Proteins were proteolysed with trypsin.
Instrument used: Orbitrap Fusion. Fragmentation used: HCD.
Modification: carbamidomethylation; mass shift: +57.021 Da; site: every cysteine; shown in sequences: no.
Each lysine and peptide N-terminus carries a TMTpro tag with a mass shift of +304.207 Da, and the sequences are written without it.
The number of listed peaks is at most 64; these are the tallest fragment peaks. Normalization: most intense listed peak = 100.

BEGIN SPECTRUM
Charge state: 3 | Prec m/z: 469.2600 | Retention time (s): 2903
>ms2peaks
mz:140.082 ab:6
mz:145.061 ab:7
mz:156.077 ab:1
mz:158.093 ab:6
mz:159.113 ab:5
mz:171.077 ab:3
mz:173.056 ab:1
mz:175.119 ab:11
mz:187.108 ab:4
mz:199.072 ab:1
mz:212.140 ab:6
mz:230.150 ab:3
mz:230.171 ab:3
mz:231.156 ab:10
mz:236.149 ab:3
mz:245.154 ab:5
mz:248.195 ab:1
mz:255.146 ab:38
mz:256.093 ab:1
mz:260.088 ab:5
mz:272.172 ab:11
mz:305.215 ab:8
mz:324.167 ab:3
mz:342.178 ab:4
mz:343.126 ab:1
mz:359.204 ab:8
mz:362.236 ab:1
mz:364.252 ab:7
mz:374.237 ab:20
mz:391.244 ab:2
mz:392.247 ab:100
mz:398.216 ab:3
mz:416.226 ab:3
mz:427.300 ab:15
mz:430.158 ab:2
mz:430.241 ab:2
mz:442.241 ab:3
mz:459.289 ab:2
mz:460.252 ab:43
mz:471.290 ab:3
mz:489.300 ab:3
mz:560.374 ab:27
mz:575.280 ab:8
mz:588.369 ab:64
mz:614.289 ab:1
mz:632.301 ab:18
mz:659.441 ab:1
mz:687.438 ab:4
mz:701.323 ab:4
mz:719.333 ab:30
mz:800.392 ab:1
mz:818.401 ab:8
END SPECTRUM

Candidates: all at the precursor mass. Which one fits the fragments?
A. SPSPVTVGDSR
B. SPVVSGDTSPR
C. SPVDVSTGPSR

Option B.

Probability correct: 99%
Ions assigned: 145.061 int. SG | 158.093 y1-NH3 | 159.113 int. VS-CO | 173.056 int. GD | 175.119 y1 | 187.108 int. VS | 255.146 y2-NH3 | 260.088 int. SGD | 272.172 y2 | 305.215 intact tag | 342.178 y3-NH3 | 359.204 y3 | 364.252 a1 | 392.247 b1 | 442.241 y4-H2O | 460.252 y4 | 471.290 b2-H2O | 489.300 b2 | 560.374 a3 | 575.280 y5 | 588.369 b3 | 614.289 y6-H2O | 632.301 y6 | 659.441 a4 | 687.438 b4 | 701.323 y7-H2O | 719.333 y7 | 800.392 y8-H2O | 818.401 y8